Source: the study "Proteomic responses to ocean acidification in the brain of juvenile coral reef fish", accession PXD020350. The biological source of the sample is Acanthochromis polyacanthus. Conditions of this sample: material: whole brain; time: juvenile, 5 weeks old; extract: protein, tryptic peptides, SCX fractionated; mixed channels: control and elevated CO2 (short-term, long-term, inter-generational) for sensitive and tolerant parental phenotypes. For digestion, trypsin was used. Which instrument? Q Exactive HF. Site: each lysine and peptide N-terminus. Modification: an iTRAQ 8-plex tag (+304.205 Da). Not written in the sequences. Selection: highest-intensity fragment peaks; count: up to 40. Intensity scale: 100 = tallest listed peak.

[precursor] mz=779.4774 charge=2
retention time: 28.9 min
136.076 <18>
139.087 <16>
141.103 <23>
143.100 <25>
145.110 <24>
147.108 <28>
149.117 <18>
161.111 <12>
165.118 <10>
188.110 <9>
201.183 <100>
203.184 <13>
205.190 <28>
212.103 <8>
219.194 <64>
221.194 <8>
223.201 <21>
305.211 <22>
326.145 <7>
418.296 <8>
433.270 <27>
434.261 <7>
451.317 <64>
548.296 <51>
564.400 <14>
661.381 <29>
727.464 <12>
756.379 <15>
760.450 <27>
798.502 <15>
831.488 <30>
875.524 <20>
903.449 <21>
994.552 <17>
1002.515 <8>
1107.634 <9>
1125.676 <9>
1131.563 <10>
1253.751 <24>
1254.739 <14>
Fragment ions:
* 451.317 = y1
* 564.400 = y2
* 727.464 = y3
* 798.502 = y4
* 1125.676 = y7
* 433.270 = b1
* 548.296 = b2
* 661.381 = b3
* 760.450 = b4
* 831.488 = b5
* 994.552 = b6
* 1107.634 = b7
* 136.076 = imm. Y
* 305.211 = tag ion
Proposed peptide: QDLVAYLK, 0.99
Mods: only the fixed ones
Calculated mass: 1556.9388 Da
Explained intensity: 39%
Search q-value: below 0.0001
Taxon: Acanthochromis polyacanthus